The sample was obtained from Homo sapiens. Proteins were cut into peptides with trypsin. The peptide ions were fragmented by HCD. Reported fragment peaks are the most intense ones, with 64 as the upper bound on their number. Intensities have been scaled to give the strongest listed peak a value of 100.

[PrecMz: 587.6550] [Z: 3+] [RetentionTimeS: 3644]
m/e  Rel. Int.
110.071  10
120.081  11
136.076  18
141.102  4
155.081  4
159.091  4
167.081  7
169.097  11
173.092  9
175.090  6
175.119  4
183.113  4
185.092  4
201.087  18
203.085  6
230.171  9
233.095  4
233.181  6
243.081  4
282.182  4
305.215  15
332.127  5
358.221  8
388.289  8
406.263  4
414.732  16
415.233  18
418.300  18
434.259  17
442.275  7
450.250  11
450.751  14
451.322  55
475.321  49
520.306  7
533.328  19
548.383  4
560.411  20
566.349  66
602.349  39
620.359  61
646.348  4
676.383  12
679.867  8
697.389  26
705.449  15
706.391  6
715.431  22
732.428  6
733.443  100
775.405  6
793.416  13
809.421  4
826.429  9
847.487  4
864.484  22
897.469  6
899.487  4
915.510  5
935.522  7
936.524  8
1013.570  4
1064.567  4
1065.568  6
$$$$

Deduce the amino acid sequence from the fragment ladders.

The precursor has m/z 587.6550 and charge 3+, which gives a neutral mass of 1759.943 Da.

The y series goes from the C-terminus, and its starting value is water plus a proton (19.018):
y1 451.322: +432.304 = K(+304.21)
y2 566.349: +115.027 = D
y3 697.389: +131.040 = M
y4 826.429: +129.040 = E
y5 897.469: +71.040 = A
From the final y ion to the full peptide (MH+): 863.48 = an unresolved gap

b ions, from the N-terminus, starting at a proton (1.007):
b1 434.259: +433.252 = E with the terminal +304.21
b2 533.328: +99.069 = V
b3 620.359: +87.031 = S
b4 733.443: +113.084 = L/I
b5 864.484: +131.041 = M
b6 935.522: +71.038 = A
b7 1064.567: +129.045 = E
Delta mass, final b ion to full peptide (MH+ minus water): 678.37 = an unresolved gap

(+304.21)-EVSLMAEMDK(+304.21), calculated mass 1759.935 Da, is the peptide that was matched. The masses do not tell L from I, so that choice is not read from the ladders.

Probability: 99%
Matched peaks: 173.09 = AE-CO internal | 175.09 = MA-CO internal | 201.09 = AE internal | 203.09 = MA internal | 305.22 = tag ion | 332.13 = MAE internal | 406.26 = a1 | 434.26 = b1 | 451.32 = y1 | 533.33 = b2 | 566.35 = y2 | 602.35 = b3-H2O | 620.36 = b3 | 697.39 = y3 | 705.45 = a4 | 715.43 = b4-H2O | 733.44 = b4 | 826.43 = y4 | 864.48 = b5 | 897.47 = y5 | 935.52 = b6 | 936.52 = b6 M+1 | 1064.57 = b7